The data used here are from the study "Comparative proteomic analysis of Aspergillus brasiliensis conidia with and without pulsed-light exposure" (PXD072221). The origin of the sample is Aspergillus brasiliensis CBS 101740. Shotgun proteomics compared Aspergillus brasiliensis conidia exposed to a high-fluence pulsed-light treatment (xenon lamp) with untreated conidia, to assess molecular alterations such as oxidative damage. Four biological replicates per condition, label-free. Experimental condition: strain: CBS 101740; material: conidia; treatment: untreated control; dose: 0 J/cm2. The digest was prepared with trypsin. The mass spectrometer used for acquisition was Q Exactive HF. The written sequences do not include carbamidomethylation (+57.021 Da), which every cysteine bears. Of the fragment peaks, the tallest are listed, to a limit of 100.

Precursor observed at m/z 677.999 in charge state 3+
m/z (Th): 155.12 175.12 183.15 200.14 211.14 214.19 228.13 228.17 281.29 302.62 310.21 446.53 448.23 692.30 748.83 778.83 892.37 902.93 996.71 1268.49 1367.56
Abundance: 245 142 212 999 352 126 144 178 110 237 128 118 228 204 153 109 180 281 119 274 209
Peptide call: NIPLVKVDCTAEEDLCR - highly likely
Elemental formula: C84H142N24O30S2; Calculated mass: 2030.9765 Da; Explained intensity: 72%; From protein: Protein disulfide-isomerase (ASPBRDRAFT_191653, A0A1L9UUR7); Protein positions: 75-91; Species: Aspergillus brasiliensis; Neutral mass: 2030.975 Da; Order not fixed by the main ion series: N1-I2, P3-K6, D8-T10, A11-E12, E13-D14, L15-C16
Fragment ions:
y1+: 175.12
IP-CO internal: 183.15
a2+: 200.14
IP internal: 211.14
b2+: 228.13
VK internal: 228.17
y3+: 448.23
y5+: 692.30
y7+: 892.37
y15++: 902.93
y10+: 1268.49
y11+: 1367.56